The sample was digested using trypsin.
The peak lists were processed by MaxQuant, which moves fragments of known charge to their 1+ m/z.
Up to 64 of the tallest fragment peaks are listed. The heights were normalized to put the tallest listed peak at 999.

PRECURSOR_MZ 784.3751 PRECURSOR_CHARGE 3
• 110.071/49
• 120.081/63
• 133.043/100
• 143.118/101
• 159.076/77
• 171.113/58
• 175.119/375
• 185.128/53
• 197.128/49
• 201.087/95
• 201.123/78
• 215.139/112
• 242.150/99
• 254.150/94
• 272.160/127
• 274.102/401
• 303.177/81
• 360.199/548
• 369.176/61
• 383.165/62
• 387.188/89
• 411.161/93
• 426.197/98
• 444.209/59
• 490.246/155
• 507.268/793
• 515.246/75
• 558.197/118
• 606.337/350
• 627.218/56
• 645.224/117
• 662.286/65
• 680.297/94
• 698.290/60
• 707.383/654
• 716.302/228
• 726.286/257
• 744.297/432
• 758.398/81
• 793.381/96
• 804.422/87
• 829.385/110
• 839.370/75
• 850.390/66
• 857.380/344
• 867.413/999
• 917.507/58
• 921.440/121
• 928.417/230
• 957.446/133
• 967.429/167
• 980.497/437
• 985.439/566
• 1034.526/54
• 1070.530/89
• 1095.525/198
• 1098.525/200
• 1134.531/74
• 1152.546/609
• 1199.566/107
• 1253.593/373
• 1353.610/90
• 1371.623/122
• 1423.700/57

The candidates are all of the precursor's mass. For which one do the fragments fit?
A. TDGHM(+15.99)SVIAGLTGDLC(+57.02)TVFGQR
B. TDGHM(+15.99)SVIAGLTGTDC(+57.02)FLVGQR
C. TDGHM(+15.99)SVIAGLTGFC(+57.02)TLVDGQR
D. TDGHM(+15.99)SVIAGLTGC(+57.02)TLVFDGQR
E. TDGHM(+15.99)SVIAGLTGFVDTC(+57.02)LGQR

A. b and y ions matched to peaks: 23 for A, 18 for B, 18 for C, 18 for D and 18 for E.

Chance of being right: 99%
Peaks accounted for: 175.12 = y1; 303.18 = y2; 360.20 = y3; 507.27 = y4; 606.34 = y5; 707.38 = y6; 867.41 = y7; 980.50 = y8; 1095.53 = y9; 1152.55 = y10; 1253.59 = y11; 1423.70 = y13; 274.10 = b3; 411.16 = b4; 558.20 = b5; 645.22 = b6; 744.30 = b7; 857.38 = b8; 928.42 = b9; 985.44 = b10; 1098.53 = b11; 1199.57 = b12; 1371.62 = b14; 850.39 = y7-NH3; 1134.53 = y10-H2O; 627.22 = b6-H2O; 680.30 = b7-CH4SO; 726.29 = b7-H2O; 793.38 = b8-CH4SO; 839.37 = b8-H2O; 921.44 = b10-CH4SO; 967.43 = b10-H2O; 1034.53 = b11-CH4SO; 1353.61 = b14-H2O; 383.17 = a4; 716.30 = a7; 829.39 = a8; 957.45 = a10; 1070.53 = a11; 143.12 = int(GL-CO); 159.08 = int(TG); 171.11 = int(GL); 185.13 = int(IA); 197.13 = int(LT-H2O); 201.12 = int(TV); 215.14 = int(LT); 242.15 = int(IAG); 254.15 = int(GLT-H2O); 272.16 = int(GLT); 387.19 = int(LTGD); 110.07 = H immonium; 120.08 = F immonium; 133.04 = C(cam) immonium